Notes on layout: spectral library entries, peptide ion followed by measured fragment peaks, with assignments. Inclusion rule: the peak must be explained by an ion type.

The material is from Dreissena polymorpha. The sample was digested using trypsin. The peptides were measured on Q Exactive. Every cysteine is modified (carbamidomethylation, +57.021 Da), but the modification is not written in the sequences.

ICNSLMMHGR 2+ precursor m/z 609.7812
[86.10, 100] <imm. L/I>
[945.44, 61] <y8>
[110.07, 53] <imm. H>
[175.12, 44] <y1>
[631.27, 37] <y5>
[831.40, 33] <y7>
[500.24, 26] <y4>
[274.12, 25] <b2>
[744.35, 22] <y6>
[1105.46, 21] <y9>
[232.14, 17] <y2>
[369.20, 16] <y3>
[133.04, 14] <imm. C(cam)>
[928.41, 10] <y8-NH3>
[275.08, 10] <internal-CN>
[553.24, 10] <y9(2+)>
[173.13, 9] <internal-SL-CO>
[246.13, 9] <a2>
[87.06, 9] <imm. N>
[201.12, 8] <internal-SL>
Probability correct: 0.99

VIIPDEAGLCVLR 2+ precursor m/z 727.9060
[1129.57, 100] <y10>
[213.16, 84] <b2>
[185.16, 69] <a2>
[917.49, 33] <y8>
[717.41, 26] <y6>
[1032.52, 25] <y9>
[788.45, 24] <y7>
[565.29, 20] <y10(2+)>
[213.09, 18] <internal-PD>
[342.13, 14] <internal-PDE>
[175.12, 11] <y1>
[1242.66, 9] <y11>
[185.09, 8] <internal-PD-CO>
[547.30, 8] <y4>
[413.17, 6] <internal-PDEA>
[660.39, 4] <y5>
[288.20, 4] <y2>
[1112.54, 3] <y10-NH3>
[387.27, 3] <y3>
[621.83, 3] <y11(2+)>
[899.48, 3] <y8-H2O>
[326.24, 2] <b3>
[316.11, 2] <internal-DEA>
Probability correct: 0.99

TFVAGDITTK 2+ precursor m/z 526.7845
[221.13, 100] <a2>
[86.10, 42] <imm. L/I>
[249.12, 36] <b2>
[120.08, 35] <imm. F>
[129.10, 30] <y1-H2O>
[84.08, 26] <imm. K-NH3>
[705.38, 24] <y7>
[804.44, 23] <y8>
[349.21, 15] <y3>
[147.11, 11] <y1>
[634.34, 9] <y6>
[462.29, 9] <y4>
[248.16, 7] <y2>
[130.09, 5] <y1-NH3>
[343.16, 5] <internal-VAGD>
[74.06, 5] <a1>
Probability correct: 0.99

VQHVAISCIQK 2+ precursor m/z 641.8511
[110.07, 100] <imm. H>
[129.10, 87] <y1-H2O>
[819.44, 74] <y7>
[365.19, 68] <b3>
[237.13, 42] <internal-HV>
[209.14, 41] <internal-HV-CO>
[918.51, 38] <y8>
[147.11, 31] <y1>
[528.29, 27] <y9(2+)>
[1055.57, 27] <y9>
[130.09, 25] <y1-NH3>
[635.31, 25] <y5>
[748.41, 23] <y6>
[258.14, 21] <y2-NH3>
[101.07, 15] <imm. Q>
[464.26, 14] <b4>
[275.17, 14] <y2>
[347.18, 13] <b3-H2O>
[228.13, 13] <b2>
[257.16, 12] <y2-H2O>
[248.07, 11] <internal-SC>
[535.30, 10] <b5>
[211.11, 10] <b2-NH3>
Probability correct: 0.99

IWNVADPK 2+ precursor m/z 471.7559
[244.17, 100] <y2>
[86.10, 72] <imm. L/I>
[272.18, 20] <a2>
[159.09, 17] <imm. W>
[643.34, 16] <y6>
[129.10, 15] <y1-H2O>
[70.07, 14] <imm. P>
[147.11, 13] <y1>
[226.16, 13] <y2-H2O>
[301.13, 12] <internal-WN>
[300.17, 12] <b2>
[214.12, 11] <internal-NV>
[84.08, 10] <imm. K-NH3>
[186.12, 9] <internal-NV-CO>
[72.08, 7] <imm. V>
[829.42, 5] <y7>
[414.21, 4] <b3>
[359.19, 4] <y3>
[430.23, 4] <y4>
[529.30, 4] <y5>
[130.09, 2] <y1-NH3>
[101.11, 2] <imm. K>
Probability correct: 0.99